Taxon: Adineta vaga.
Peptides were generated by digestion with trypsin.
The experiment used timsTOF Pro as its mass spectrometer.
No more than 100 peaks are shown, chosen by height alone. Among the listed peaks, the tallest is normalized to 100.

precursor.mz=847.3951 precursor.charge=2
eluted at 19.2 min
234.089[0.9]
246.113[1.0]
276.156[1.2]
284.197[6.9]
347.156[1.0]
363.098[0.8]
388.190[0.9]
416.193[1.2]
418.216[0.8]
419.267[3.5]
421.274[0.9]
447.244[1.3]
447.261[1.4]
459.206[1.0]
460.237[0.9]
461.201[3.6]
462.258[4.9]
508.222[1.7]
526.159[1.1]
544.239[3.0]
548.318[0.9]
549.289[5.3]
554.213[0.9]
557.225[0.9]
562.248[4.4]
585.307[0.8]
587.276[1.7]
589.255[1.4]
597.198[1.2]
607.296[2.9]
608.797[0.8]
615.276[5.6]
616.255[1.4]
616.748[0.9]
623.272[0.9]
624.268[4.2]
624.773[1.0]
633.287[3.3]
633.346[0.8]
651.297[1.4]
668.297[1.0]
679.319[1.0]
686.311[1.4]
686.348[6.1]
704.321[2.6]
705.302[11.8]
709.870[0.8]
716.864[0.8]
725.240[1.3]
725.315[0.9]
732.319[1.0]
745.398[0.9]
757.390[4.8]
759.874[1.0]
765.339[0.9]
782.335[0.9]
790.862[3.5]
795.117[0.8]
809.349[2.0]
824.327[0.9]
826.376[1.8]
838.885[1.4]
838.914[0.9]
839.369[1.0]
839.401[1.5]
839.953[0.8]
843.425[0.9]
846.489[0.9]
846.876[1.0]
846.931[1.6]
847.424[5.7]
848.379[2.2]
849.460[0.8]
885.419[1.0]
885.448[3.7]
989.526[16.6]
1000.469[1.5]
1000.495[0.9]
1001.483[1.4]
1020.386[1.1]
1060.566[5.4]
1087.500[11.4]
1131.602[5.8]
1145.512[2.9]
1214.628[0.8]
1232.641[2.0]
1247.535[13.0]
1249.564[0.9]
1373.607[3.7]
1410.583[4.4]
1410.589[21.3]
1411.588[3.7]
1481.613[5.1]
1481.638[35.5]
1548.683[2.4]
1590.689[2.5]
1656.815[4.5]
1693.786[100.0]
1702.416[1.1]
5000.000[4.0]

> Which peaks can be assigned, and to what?
276.156 y2; 462.258 y4; 549.289 y5; 686.348 y6; 757.390 y7; 885.448 y8; 1000.469 y9; 1087.500 y10; 1247.535 y11; 624.268 y11++; 1410.589 y12; 1481.638 y13; 790.862 y14++; 284.197 b3; 447.261 b4; 607.296 b5; 809.349 b7; 1145.512 b10; 615.276 y11-H2O++; 732.319 y13-H2O++; 782.335 y14-NH3++; 765.339 b14-H2O++; 419.267 a4; 838.885 parent-NH3++; 1693.786 parent; 363.098 internal C(+57.02)SD; 526.159 internal YC(+57.02)SD; 624.773 y11++ isotope; 1411.588 y12 isotope

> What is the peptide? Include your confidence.
  LVAYC(+57.02)SDQAHSSVEK, high, 99%